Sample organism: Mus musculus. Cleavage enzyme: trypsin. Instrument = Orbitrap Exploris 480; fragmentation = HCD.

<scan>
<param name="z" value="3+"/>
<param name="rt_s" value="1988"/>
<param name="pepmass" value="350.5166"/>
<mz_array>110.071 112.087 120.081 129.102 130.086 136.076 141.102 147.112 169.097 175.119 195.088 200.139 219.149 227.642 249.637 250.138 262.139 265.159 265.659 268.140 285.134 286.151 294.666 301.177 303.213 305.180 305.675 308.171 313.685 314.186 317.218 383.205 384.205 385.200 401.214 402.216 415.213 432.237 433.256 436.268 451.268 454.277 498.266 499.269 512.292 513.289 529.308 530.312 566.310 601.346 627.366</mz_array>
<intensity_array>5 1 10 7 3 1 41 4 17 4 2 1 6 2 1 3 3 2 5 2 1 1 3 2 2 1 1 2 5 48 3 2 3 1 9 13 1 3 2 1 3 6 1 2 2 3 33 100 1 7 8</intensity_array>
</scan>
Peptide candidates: no peptide assigned